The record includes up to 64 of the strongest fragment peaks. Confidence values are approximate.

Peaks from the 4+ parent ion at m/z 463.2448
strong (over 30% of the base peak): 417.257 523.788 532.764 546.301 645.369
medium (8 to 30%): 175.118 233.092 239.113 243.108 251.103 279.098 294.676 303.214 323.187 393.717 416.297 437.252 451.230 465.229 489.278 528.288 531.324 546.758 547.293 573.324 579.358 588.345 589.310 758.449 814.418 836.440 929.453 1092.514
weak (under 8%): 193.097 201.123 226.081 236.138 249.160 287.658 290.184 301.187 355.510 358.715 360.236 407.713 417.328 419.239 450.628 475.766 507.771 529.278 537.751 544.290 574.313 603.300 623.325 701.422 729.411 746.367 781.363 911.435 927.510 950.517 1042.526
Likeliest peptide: YDGGHKLTGYIVEK[GG]R (high)
Monoisotopic mass: 1848.9482 Da; Precursor mass error: +1.0 ppm; Explained intensity: 48%; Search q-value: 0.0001; Protein match: Titin (Ttn, A2ASS6); Residues: 22088-22102; Precursor neutral mass: 1848.950 Da
Peak assignments: {"y1": 175.118, "y2": 417.257, "y3": 546.301, "y4": 645.369, "y4(2+)": 323.187, "y5": 758.449, "y11(2+)": 729.411, "b2": 279.098, "b9": 929.453, "b9(2+)": 465.229, "b10": 1092.514, "b10(2+)": 546.758, "b11(2+)": 603.300, "y3-18": 528.288, "y3-17": 529.278, "b9-18": 911.435, "b10-18(2+)": 537.751, "a2": 251.103}
Further peaks fit a co-eluting peptide: HTVVHLAC[Carbamidomethyl]M[Oxidation]C[Carbamidomethyl]HSFHYIKR (5+), giving b2 239.113, y2 303.214, y3 416.297, b4 437.252, b5 574.313, y4 579.358, y7 950.517

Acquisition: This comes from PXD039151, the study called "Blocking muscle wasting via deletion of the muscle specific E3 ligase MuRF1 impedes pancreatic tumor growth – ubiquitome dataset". The sample was prepared from Mus musculus. Experimental condition: material: tibialis anterior muscle (pooled); extract: diGly (K-ε-GG) ubiquitin remnant peptide enrichment. Digestion enzyme: trypsin. Fragment spectra were generated by HCD and measured on Orbitrap Fusion Lumos.